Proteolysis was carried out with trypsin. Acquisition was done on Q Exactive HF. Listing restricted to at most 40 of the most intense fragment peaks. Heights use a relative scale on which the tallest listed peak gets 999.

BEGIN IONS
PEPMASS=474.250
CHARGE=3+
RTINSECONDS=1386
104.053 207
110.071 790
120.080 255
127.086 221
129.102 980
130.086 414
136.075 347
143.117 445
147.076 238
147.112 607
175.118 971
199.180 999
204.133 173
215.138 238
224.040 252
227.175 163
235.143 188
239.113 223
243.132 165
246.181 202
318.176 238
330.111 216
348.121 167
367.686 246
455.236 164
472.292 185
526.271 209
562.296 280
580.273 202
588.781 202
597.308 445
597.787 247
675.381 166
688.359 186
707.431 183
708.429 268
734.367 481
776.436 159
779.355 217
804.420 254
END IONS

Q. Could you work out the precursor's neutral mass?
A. 1419.728 Da. Working: subtract the proton mass 1.00728 from the m/z, then multiply by 3.

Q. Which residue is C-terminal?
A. Lysine (K).

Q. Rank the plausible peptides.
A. IIESMIHAAHNGK (confidence 99%)

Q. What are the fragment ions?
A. 104.053 (Imm-M); 110.071 (Imm-H); 129.102 (y1-H2O+); 130.086 (y1-NH3+); 147.112 (y1+); 199.180 (a2+); 204.133 (y2+); 215.138 (int IE-CO); 227.175 (b2+); 243.132 (int IE); 318.176 (y3+); 330.111 (int ESM-H2O); 348.121 (int ESM); 367.686 (y7++); 455.236 (y4+); 526.271 (y5+); 588.781 (y11-H2O++); 597.308 (y6+); 597.787 (y11++); 734.367 (y7+)

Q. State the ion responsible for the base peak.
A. mz=199.180; ion=a2+; description=the first 2 residues (II), charge 1+, minus CO

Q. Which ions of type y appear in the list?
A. y1, y2, y3, y4, y5, y6, y7 and y11.

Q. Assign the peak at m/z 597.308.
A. m/z 597.308 is identified as y6+, representing the last 6 residues (AAHNGK), charge 1+.

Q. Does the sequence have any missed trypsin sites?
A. The peptide contains none.